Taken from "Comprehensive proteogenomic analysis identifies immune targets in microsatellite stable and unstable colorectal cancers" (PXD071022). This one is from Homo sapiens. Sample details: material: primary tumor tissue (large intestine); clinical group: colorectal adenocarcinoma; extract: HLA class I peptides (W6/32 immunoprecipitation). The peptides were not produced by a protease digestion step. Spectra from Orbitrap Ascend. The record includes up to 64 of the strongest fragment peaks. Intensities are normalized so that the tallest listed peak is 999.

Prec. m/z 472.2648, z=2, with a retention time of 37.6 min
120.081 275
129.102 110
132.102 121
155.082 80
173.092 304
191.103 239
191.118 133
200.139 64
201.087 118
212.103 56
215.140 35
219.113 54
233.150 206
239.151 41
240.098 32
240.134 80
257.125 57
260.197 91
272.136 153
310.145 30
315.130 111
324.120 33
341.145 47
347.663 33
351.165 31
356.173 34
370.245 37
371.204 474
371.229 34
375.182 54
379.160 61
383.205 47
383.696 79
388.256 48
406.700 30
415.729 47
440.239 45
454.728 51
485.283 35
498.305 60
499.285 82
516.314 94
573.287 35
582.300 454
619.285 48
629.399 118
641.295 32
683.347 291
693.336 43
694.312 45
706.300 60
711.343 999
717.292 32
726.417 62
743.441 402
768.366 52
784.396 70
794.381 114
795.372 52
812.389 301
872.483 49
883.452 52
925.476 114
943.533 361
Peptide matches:
#1 AENIQQKL, probability 99%
Modifications: none | Chemical formula: C40H70N12O14 | Monoisotopic mass: 942.5134 Da | Error: +1.7 ppm | Share of listed intensity explained: 23% | Bond coverage: 7 of 7 | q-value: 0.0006 | From protein: Conserved oligomeric Golgi complex subunit 3 (COG3, Q96JB2) | Residues: 190-197 | Protein's organism: Homo sapiens
Fragment matches:
mz,ion
743.441,y(6)
173.092,a(2)
132.102,y(1)
629.399,y(5)
201.087,b(2)
315.130,b(3)
516.314,y(4)
260.197,y(2)
499.285,y(4)-NH3
726.417,y(6)-NH3
498.305,y(4)-H2O
872.483,y(7)
388.256,y(3)
370.245,y(3)-H2O
371.229,y(3)-NH3